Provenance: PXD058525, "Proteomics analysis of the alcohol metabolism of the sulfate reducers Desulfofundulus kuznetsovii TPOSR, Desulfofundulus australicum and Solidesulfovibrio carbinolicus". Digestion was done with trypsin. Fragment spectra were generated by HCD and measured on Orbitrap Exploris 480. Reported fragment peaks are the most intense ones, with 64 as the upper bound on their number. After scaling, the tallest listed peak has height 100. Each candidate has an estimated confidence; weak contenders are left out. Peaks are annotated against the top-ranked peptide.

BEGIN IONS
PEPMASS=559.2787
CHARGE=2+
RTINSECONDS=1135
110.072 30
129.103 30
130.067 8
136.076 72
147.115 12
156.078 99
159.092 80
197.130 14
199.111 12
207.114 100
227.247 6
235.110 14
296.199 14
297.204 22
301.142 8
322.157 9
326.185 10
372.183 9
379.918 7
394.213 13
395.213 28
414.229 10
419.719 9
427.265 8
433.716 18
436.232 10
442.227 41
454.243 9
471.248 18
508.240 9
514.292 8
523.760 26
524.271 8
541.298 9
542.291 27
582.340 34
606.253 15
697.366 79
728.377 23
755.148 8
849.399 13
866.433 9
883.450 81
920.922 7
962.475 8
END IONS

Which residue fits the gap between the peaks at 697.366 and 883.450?
Measured gap 186.084 versus residue mass 186.079: a match to tryptophan (W).

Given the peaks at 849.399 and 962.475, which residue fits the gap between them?
Measured gap 113.076 versus residue mass 113.084: a match to leucine or isoleucine (L/I).

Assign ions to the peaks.
y1 = 156.078, y3 = 326.185, y4 = 454.243, y5 = 582.340, y6 = 697.366, y7 = 883.450, y7++ = 442.227, y8++ = 523.760, b2 = 235.110, b7 = 849.399, b8 = 962.475, y4-H2O = 436.232, y7-NH3 = 866.433, y7-NH3++ = 433.716, a2 = 207.114, imm H = 110.072, imm Y = 136.076, imm W = 159.092

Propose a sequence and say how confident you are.
AYWDKQGLH
Conf.: 99%

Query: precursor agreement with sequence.
Using the theoretical m/z of 559.2749, one obtains an error of +6.8 ppm.

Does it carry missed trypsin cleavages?
n = 1; after K5.

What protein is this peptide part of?
HD family phosphohydrolase (C3Y92_00340, A0A4P6HF39, Solidesulfovibrio carbinolicus), residues 432 to 440.